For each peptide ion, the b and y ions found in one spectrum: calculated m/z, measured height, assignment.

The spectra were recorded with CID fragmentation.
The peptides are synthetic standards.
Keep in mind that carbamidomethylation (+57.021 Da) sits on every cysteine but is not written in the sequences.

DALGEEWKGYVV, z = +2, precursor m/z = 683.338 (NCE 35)
#1 217.155 | 74 y2
#2 300.155 | 54 b3
#3 357.177 | 23 b4
#4 376.211 | 1 y6^2
#5 380.218 | 6 y3
#6 437.239 | 26 y4
#7 440.732 | 8 y7^2
#8 465.222 | 11 b8^2
#9 486.219 | 65 b5
#10 493.733 | 6 b9^2
#11 505.253 | 4 y8^2
#12 533.764 | 25 y9^2
#13 565.334 | 69 y5
#14 575.264 | 364 b10^2
#15 590.306 | 136 y10^2
#16 615.262 | 185 b6
#17 624.798 | 999 b11^2
#18 751.414 | 73 y6
#19 801.341 | 77 b7
#20 880.456 | 74 y7
#21 929.436 | 63 b8
#22 986.458 | 15 b9
#23 1009.499 | 30 y8
#24 1066.520 | 128 y9
#25 1149.521 | 442 b10
#26 1179.604 | 5 y10
#27 1248.589 | 92 b11
#28 1250.642 | 3 y11

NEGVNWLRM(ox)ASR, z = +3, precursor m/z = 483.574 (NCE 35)
#1 167.098 | 1 y3^2
#2 175.119 | 3 y1
#3 240.615 | 1 y4^2
#4 244.093 | 193 b2
#5 262.151 | 6 y2
#6 301.114 | 32 b3
#7 318.666 | 53 y5^2
#8 333.188 | 11 y3
#9 375.208 | 78 y6^2
#10 400.183 | 58 b4
#11 468.248 | 59 y7^2
#12 480.223 | 4 y4
#13 514.226 | 5 b5
#14 525.269 | 312 y8^2
#15 558.766 | 9 b9^2
#16 574.803 | 97 y9^2
#17 594.285 | 10 b10^2
#18 603.314 | 999 y10^2
#19 637.801 | 8 b11^2
#20 667.835 | 80 y11^2
#21 700.305 | 5 b6
#22 749.409 | 1 y6
#23 813.389 | 1 b7

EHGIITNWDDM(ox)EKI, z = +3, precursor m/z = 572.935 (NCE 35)
#1 195.123 | 2 y3^2
#2 219.111 | 8 b4^2
#3 260.197 | 35 y2
#4 267.109 | 16 b2
#5 324.130 | 7 b3
#6 326.155 | 46 y5^2
#7 326.177 | 46 b6^2
#8 383.198 | 123 b7^2
#9 383.668 | 123 y6^2
#10 389.239 | 25 y3
#11 437.214 | 48 b4
#12 476.238 | 159 b8^2
#13 476.708 | 331 y7^2
#14 533.729 | 203 y8^2
#15 533.751 | 203 b9^2
#16 536.275 | 102 y4
#17 550.298 | 194 b5
#18 584.253 | 39 y9^2
#19 591.265 | 22 b10^2
#20 640.795 | 27 y10^2
#21 651.302 | 186 y5
#22 651.346 | 186 b6
#23 664.782 | 28 b11^2
#24 697.337 | 11 y11^2
#25 725.848 | 8 y12^2
#26 729.304 | 158 b12^2
#27 765.389 | 152 b7
#28 766.329 | 408 y6
#29 793.351 | 999 b13^2
#30 794.377 | 414 y13^2
#31 951.468 | 30 b8
#32 952.408 | 113 y7
#33 1066.451 | 19 y8
#34 1066.495 | 19 b9
#35 1181.522 | 2 b10
#36 1457.600 | 5 b12

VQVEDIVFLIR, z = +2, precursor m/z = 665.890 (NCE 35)
#1 228.134 | 218 b2
#2 288.203 | 95 y2
#3 324.216 | 1 y5^2
#4 327.203 | 103 b3
#5 401.287 | 124 y3
#6 438.271 | 5 y7^2
#7 456.245 | 47 b4
#8 548.355 | 279 y4
#9 552.327 | 13 y9^2
#10 571.272 | 46 b5
#11 616.356 | 72 y10^2
#12 647.424 | 280 y5
#13 684.356 | 88 b6
#14 760.508 | 81 y6
#15 783.425 | 141 b7
#16 875.535 | 184 y7
#17 930.493 | 79 b8
#18 1004.578 | 436 y8
#19 1043.577 | 101 b9
#20 1103.646 | 999 y9
#21 1156.661 | 75 b10
#22 1231.704 | 1 y10

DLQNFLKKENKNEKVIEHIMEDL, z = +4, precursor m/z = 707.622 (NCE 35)
#1 229.118 | 31 b2
#2 247.129 | 34 y2
#3 329.859 | 2 b8^3
#4 357.177 | 8 b3
#5 376.171 | 36 y3
#6 379.181 | 2 y6^2
#7 409.553 | 4 y10^3
#8 410.887 | 2 b10^3
#9 430.237 | 3 b7^2
#10 452.567 | 4 y11^3
#11 453.586 | 3 b11^3
#12 471.220 | 10 b4
#13 490.582 | 7 y12^3
#14 491.600 | 6 b12^3
#15 494.285 | 9 b8^2
#16 500.244 | 5 y8^2
#17 507.212 | 26 y4
#18 533.280 | 1 y13^3
#19 534.614 | 7 b13^3
#20 549.779 | 14 y9^2
#21 571.294 | 17 y14^3
#22 577.313 | 77 b14^3
#23 610.335 | 74 b15^3
#24 613.826 | 51 y10^2
#25 614.308 | 74 y15^3
#26 615.828 | 16 b10^2
#27 618.288 | 37 b5
#28 648.030 | 63 b16^3
#29 657.007 | 8 y16^3
#30 678.347 | 2 y11^2
#31 679.875 | 84 b11^2
#32 699.705 | 28 y17^3
#33 731.372 | 41 b6
#34 735.369 | 7 y12^2
#35 736.731 | 80 b18^3
#36 736.896 | 80 b12^2
#37 737.400 | 158 y18^3
#38 757.355 | 18 y6
#39 774.425 | 308 b19^3
#40 786.423 | 37 y19^3
#41 799.416 | 9 y13^2
#42 801.418 | 26 b13^2
#43 818.105 | 375 b20^3
#44 824.437 | 98 y20^3
#45 856.438 | 45 y14^2
#46 859.467 | 7 b7
#47 865.465 | 64 b14^2
#48 886.398 | 21 y7
#49 899.462 | 999 b22^3
#50 904.818 | 10 y22^3
#51 914.999 | 21 b15^2
#52 920.959 | 19 y15^2
#53 971.541 | 17 b16^2
#54 987.562 | 14 b8
#55 999.482 | 23 y8
#56 1036.063 | 6 b17^2
#57 1049.054 | 11 y17^2
#58 1098.550 | 23 y9
#59 1104.592 | 20 b18^2
#60 1105.596 | 11 y18^2
#61 1116.605 | 10 b9
#62 1161.134 | 6 b19^2
#63 1179.130 | 2 y19^2
#64 1226.645 | 4 y10
#65 1226.655 | 4 b20^2
#66 1230.648 | 2 b10
#67 1236.152 | 2 y20^2
#68 1291.176 | 1 b21^2
#69 1300.181 | 1 y21^2
#70 1356.723 | 1 y22^2
#71 1358.743 | 1 b11

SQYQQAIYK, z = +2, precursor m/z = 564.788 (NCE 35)
#1 216.098 | 368 b2
#2 310.176 | 300 y2
#3 311.682 | 1 y5^2
#4 375.711 | 2 y6^2
#5 379.161 | 117 b3
#6 423.260 | 113 y3
#7 457.243 | 76 y7^2
#8 494.297 | 134 y4
#9 507.220 | 52 b4
#10 521.272 | 36 y8^2
#11 622.356 | 202 y5
#12 635.278 | 45 b5
#13 706.315 | 64 b6
#14 750.414 | 311 y6
#15 819.400 | 184 b7
#16 913.478 | 999 y7
#17 982.463 | 78 b8
#18 1041.536 | 1 y8